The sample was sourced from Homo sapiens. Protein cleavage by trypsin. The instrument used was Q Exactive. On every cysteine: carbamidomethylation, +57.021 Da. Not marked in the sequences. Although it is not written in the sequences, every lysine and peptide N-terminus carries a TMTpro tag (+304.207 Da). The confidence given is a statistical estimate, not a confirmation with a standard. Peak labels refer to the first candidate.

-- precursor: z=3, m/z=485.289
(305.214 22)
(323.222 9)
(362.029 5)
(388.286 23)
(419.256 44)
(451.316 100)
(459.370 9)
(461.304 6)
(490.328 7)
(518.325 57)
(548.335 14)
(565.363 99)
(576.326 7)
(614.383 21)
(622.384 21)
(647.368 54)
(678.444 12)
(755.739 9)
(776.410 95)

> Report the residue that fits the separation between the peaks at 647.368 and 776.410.
A difference of 129.042 is observed; it matches glutamate (E), residue mass 129.043.

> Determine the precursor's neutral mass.
By the relation M = (m/z − 1.00728) × 3, M is 1452.845 Da.

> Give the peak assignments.
y1 +K 451.32
y2 +N 565.36
y3 +L 678.44
b1 +N 419.26
b2 +V 518.33
b3 +E 647.37
b4 +E 776.41
y2-NH3 548.34
a2 490.33
whole tag 305.21

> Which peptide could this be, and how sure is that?
NVEELNK (high, 99%)